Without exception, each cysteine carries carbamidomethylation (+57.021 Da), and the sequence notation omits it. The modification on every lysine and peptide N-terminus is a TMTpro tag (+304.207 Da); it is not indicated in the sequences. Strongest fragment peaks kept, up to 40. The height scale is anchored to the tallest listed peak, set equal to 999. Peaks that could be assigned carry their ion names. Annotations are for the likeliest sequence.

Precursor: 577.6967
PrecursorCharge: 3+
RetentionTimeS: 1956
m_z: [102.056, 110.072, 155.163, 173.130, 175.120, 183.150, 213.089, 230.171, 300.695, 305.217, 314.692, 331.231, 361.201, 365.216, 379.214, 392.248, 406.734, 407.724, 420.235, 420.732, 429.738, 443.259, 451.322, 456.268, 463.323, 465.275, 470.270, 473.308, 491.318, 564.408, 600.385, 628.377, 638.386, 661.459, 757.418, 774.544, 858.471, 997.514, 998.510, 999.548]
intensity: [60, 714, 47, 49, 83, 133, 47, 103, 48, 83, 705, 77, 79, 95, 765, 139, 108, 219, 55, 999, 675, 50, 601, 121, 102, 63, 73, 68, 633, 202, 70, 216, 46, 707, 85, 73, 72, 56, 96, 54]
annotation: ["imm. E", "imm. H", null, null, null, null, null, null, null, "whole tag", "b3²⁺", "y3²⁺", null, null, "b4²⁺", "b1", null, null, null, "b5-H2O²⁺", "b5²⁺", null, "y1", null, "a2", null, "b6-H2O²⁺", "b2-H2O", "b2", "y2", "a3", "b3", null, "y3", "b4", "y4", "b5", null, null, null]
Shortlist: {"SVHETVLPIK": "99%"}
Mods: only the fixed ones; Chemical formula: C67[13C]14H137N15[15N]4O21; Monoisotopic mass: 1730.0588 Da; Mass error: +5.5 ppm; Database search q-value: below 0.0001; Species: Mus musculus; Stretches of unproven order: none

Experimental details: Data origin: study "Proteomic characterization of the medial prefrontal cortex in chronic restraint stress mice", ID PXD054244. Sample from Mus musculus. Sample details: material: medial prefrontal cortex. Protease: trypsin. Instrument: Orbitrap Fusion Lumos.